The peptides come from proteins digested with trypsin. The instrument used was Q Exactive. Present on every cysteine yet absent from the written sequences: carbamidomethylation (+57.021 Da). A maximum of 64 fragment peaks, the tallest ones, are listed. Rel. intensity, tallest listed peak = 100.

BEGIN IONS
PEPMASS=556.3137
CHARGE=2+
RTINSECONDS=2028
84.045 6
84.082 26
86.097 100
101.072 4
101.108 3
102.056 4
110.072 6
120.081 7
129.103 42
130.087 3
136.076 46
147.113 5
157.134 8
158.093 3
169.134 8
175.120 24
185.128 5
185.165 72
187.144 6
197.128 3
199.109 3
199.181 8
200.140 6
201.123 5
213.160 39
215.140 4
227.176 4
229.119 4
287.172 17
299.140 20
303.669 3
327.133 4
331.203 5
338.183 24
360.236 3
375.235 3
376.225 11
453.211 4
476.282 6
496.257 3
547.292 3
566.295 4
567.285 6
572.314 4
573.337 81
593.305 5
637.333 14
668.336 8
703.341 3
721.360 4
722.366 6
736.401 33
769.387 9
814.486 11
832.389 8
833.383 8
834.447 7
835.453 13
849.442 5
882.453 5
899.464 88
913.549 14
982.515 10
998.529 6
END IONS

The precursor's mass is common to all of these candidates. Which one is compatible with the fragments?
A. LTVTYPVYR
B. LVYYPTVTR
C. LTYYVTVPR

Final answer: B, LVYYPTVTR. Matched fragment ions of the b and y series: 4 for A, 10 for B and 3 for C.

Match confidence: confident, 99%
Peak annotations: 86.097 = L/I immonium, 899.464 = y7, 573.337 = y5, 185.165 = a2, 136.076 = Y immonium, 213.160 = b2, 736.401 = y6, 175.120 = y1, 299.140 = int(YY-CO), 287.172 = y5^2+, 376.225 = b3, 998.529 = y8, 476.282 = y4, 201.123 = int(TV), 327.133 = int(YY), 158.093 = y1-NH3, 375.235 = y3, 199.109 = int(PT)